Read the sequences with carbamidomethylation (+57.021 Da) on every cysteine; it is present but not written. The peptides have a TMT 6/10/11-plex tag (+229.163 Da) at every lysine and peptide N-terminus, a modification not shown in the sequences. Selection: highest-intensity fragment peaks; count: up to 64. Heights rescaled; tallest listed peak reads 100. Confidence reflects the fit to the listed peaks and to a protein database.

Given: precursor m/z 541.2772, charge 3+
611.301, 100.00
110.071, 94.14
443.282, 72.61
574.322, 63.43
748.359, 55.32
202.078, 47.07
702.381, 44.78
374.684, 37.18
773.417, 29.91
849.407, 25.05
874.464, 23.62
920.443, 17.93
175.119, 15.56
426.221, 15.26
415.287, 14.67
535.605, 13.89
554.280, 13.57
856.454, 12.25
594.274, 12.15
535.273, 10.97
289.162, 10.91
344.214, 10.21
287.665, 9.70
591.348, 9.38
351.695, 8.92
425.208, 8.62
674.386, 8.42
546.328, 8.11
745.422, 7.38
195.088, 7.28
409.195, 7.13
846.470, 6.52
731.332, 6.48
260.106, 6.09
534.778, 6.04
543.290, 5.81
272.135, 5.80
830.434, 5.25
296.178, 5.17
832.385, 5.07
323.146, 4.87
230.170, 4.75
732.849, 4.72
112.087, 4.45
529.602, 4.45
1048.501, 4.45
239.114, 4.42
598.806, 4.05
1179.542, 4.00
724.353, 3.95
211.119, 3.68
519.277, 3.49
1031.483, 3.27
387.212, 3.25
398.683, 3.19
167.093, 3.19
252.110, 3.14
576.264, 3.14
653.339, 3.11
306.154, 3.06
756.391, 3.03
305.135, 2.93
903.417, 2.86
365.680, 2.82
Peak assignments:
m/z 110.071: imm(H)
m/z 112.087: imm(R-NH3)
m/z 167.093: internal HG-CO
m/z 175.119: y1
m/z 195.088: internal HG
m/z 211.119: internal TH-CO
m/z 230.170: cleaved tag
m/z 239.114: internal TH
m/z 252.110: internal HN
m/z 260.106: internal MQ
m/z 272.135: y2-NH3
m/z 289.162: y2
m/z 306.154: y5^2
m/z 323.146: internal HGQ
m/z 344.214: b2
m/z 374.684: y6^2
m/z 409.195: y3-NH3
m/z 415.287: a3
m/z 425.208: y7^2
m/z 426.221: y3
m/z 443.282: b3
m/z 534.778: b9^2
m/z 535.273: precursor-H2O^3
m/z 535.605: precursor-NH3^3
m/z 546.328: a4
m/z 554.280: y4
m/z 574.322: b4
m/z 594.274: y5-NH3
m/z 598.806: b10^2
m/z 611.301: y5
m/z 674.386: a5
m/z 702.381: b5
m/z 724.353: b12^2
m/z 731.332: y6-NH3
m/z 745.422: a6
m/z 748.359: y6
m/z 756.391: b6-NH3
m/z 773.417: b6
m/z 832.385: y7-NH3
m/z 846.470: a7
m/z 849.407: y7
m/z 856.454: b7-H2O
m/z 874.464: b7
m/z 903.417: y8-NH3
m/z 920.443: y8
m/z 1031.483: y9-NH3
m/z 1048.501: y9
m/z 1179.542: y10
Putative IDs:
- GGVMQATHGQHNR - 0.99
Modified residues: only the fixed ones
Molecular formula: C63[13C]4H109N24[15N]O20S
Monoisotopic mass: 1620.8106 Da
Error: -0.5 ppm
Backbone bonds with an ion: 11 of 12
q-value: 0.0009
Observed mass: 1620.810 Da
Stretches of unproven order: G1-G2

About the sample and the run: This one is from Chryseobacterium sp. P567. Proteolytic enzyme: trypsin. Mass spectrometer Orbitrap Exploris 480, fragmentation HCD.